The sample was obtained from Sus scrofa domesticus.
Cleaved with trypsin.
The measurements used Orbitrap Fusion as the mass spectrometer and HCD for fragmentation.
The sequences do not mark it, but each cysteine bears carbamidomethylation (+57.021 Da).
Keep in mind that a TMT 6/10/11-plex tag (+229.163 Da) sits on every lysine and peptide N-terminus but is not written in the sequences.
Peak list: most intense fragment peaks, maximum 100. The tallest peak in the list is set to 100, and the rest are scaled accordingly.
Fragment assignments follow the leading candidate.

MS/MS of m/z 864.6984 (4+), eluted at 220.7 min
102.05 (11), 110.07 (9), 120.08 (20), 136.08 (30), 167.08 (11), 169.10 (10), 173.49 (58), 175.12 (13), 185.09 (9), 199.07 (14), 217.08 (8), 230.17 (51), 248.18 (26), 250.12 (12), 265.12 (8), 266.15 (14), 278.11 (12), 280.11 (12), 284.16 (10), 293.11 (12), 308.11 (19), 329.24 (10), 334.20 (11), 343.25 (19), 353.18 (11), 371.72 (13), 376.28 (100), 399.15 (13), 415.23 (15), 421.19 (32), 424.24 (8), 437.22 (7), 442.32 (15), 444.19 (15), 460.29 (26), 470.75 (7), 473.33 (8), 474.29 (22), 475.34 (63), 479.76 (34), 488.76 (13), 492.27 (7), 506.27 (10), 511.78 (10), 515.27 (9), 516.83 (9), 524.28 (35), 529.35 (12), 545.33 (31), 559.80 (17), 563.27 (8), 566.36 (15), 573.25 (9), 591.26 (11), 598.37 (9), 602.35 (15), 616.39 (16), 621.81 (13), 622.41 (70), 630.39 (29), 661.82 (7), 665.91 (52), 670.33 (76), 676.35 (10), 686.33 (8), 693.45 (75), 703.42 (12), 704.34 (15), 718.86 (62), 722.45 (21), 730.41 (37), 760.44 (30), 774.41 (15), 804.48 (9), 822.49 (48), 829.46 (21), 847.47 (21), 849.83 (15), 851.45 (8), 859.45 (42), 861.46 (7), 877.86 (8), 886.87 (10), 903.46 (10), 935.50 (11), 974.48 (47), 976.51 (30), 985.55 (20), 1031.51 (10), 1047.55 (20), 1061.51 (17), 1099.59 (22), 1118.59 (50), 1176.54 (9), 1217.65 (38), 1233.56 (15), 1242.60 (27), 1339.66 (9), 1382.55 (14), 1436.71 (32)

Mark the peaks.
imm. E (102.05) | imm. F (120.08) | y1 (175.12) | intact tag (230.17) | int VPS-H2O (266.15) | int VPS (284.16) | b1 (329.24) | int CFL (421.19) | int PPNQ (437.22) | b2 (442.32) | int PSVC (444.19) | y4 (460.29) | b3 (529.35) | int PSVCF (591.26) | b4-H2O (598.37) | b4 (616.39) | y11++ (621.81) | y12-NH3++ (661.82) | y12++ (670.33) | b5 (703.42) | int PSVCFL (704.34) | y13++ (718.86) | b6 (760.44) | y7 (774.41) | b7-H2O (829.46) | b7 (847.47) | y8 (903.46) | b8 (976.51) | y9 (1031.51) | b9 (1047.55) | b10 (1118.59) | b11 (1217.65) | y11 (1242.60) | y12 (1339.66) | y13 (1436.71)

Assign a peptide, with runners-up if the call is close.
VLSSSGSEAAVPSVCFLVPPPNQEAQDAITR
Confidence: confident
Lower-ranked matches: -

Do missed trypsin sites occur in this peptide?
Count: 0.

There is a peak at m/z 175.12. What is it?
The peak at m/z 175.12 is y1: the last residue (R), charge 1+.